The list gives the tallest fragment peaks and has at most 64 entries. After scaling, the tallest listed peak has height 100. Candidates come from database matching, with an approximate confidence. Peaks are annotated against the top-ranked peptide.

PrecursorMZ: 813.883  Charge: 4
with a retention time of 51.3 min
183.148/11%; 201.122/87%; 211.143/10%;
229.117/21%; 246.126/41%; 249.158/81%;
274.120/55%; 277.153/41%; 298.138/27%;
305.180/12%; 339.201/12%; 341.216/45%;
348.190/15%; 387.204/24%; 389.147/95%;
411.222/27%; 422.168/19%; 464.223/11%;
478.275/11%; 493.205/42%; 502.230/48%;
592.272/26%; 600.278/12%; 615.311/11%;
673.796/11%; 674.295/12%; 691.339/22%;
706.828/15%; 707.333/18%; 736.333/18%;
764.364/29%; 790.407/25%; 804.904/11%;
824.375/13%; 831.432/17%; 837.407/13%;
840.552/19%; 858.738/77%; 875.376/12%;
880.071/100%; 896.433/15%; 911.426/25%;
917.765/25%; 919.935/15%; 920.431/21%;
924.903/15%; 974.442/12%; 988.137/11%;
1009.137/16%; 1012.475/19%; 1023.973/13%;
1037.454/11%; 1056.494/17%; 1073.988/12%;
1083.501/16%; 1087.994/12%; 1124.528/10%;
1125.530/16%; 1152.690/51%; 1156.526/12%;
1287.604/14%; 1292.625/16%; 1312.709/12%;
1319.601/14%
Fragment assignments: y3 = 422.168 | y4 = 493.205 | y5 = 592.272 | y6 = 691.339 | y7 = 790.407 | y12 = 1292.625 | y15(2+) = 824.375 | y21(2+) = 1087.994 | y22(2+) = 1156.526 | y26(2+) = 1319.601 | y26(3+) = 880.071 | y27(3+) = 917.765 | b2 = 229.117 | b3 = 389.147 | b4 = 502.230 | b5 = 615.311 | y22-CH4SO(2+) = 1124.528 | y26-CH4SO(2+) = 1287.604 | a2 = 201.122 | internal IC(cam)L = 387.204 | internal PASAH = 464.223
Proposed peptides:
1. DIC(cam)LIPASAHGTNPASAHM(ox)AGM(ox)QVVVVAC(cam)DK	good
PTMs: carbamidomethylation on C3, oxidation on M19, oxidation on M22 and carbamidomethylation on C29 | Elemental formula: C135H222N40O45S4 | Matched intensity: 41% | Cleavages seen: 13 of 30 | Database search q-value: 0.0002 | Measured neutral mass: 3251.503 Da

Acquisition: Proteolysis: trypsin. Fragmentation: HCD; instrument: Orbitrap Fusion Lumos.